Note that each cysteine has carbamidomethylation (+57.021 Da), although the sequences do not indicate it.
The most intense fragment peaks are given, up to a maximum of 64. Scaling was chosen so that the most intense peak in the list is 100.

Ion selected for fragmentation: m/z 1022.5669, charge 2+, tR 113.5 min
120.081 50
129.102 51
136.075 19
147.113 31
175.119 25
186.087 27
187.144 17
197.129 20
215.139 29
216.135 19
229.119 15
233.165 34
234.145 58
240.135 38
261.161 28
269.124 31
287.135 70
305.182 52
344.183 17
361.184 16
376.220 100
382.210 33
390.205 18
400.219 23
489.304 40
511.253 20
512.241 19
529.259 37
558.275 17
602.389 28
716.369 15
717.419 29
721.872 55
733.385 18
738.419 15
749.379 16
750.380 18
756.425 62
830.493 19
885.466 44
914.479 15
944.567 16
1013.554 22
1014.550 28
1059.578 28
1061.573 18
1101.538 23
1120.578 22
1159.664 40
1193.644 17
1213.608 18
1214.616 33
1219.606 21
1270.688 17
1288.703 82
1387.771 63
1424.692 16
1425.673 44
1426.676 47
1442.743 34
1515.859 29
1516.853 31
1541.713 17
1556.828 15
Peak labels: 376.220: y4; 1288.703: y12; 287.135: b3; 1387.771: y13; 756.425: b7; 234.145: y2; 721.872: b13²⁺; 305.182: y3; 129.102: y1-H2O; 885.466: b8; 1159.664: y11; 489.304: y5; 529.259: b5; 1442.743: b13; 382.210: b4-H2O; 1214.616: b11; 147.113: y1; 1516.853: y14 13C; 269.124: b3-H2O; 215.139: int TL; 717.419: y7; 1515.859: y14; 602.389: y6; 186.087: b2; 400.219: b4; 1101.538: b10; 1013.554: prec-H2O²⁺; 511.253: b5-H2O; 197.129: int TL-H2O; 512.241: b5-NH3; 216.135: y2-H2O; 830.493: y8; 187.144: int TL-CO; 344.183: int TLE; 1270.688: y12-H2O; 738.419: b7-H2O; 229.119: int VE
Best hit: ANTLEKVESELLDLIAASK, probability 0.99
Mods: none
Error: +4.5 ppm
Intensity explained: 68%
Protein match: ATP synthase subunit O, mitochondrial (LOC101244808, A0A3Q7EIY6)
Position in protein: 75-93
Organism: Solanum lycopersicum
Residues the ladder does not order: A1-N2, S9-E10

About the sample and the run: The sample analysed here came from Solanum lycopersicum. Sample conditions: strain: Micro-Tom; material: stamens from 10 mm floral buds. The proteins underwent trypsin digestion. MS/MS acquired on Q Exactive.